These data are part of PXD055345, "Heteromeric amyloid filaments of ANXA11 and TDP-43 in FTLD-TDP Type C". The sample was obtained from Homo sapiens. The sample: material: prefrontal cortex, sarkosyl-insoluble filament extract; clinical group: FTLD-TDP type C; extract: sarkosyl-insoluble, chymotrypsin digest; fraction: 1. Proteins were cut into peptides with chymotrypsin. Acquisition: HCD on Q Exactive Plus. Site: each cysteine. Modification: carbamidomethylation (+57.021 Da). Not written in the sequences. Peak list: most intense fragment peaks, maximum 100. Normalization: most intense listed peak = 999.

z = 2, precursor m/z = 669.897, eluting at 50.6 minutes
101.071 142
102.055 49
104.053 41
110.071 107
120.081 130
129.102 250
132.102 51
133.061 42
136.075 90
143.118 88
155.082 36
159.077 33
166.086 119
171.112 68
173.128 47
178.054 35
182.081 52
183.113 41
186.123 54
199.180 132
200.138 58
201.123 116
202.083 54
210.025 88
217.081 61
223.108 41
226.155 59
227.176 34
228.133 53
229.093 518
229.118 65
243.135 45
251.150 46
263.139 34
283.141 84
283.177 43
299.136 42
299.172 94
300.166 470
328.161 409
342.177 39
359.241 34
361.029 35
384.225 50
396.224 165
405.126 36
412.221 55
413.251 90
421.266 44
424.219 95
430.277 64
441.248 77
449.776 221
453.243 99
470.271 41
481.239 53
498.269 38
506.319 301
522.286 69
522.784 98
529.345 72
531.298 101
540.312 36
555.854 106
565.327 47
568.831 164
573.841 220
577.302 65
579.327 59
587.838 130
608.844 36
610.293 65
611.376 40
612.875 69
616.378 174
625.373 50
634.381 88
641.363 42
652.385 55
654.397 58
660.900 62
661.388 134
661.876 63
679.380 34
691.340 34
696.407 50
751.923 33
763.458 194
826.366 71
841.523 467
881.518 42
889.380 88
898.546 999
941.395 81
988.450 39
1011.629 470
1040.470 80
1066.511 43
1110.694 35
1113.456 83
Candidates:
- GGNVLGPKSVARIA	99%
PTMs: none; Elemental formula: C58H103N19O17; Share of listed intensity explained: 53%; Cleavages seen: 11 of 13; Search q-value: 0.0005; Protein: Large ribosomal subunit protein eL8 (RPL7A, P62424); Location: 238-251; Protein's organism: Homo sapiens; Cleavage: one end was not made by the enzyme; Order not fixed by the main ion series: P7-K8
Labelled peaks: int LG-CO (143.118), int GP (155.082), int LG (171.112), int PK (226.155), b3+ (229.093), int GPK (283.177), a4+ (300.166), b4+ (328.161), y3+ (359.241), int GNVL (384.225), y4-NH3+ (413.251), y8++ (421.266), b5-NH3+ (424.219), y4+ (430.277), b5+ (441.248), y9++ (449.776), a6+ (470.271), b6-NH3+ (481.239), b6+ (498.269), y10++ (506.319), y5+ (529.345), y11++ (555.854), b12++ (568.831), y12++ (612.875), y6+ (616.378), b13++ (625.373), precursor-NH3++ (661.388), y8+ (841.523), y9-NH3+ (881.518), y9+ (898.546), y10+ (1011.629), y11+ (1110.694)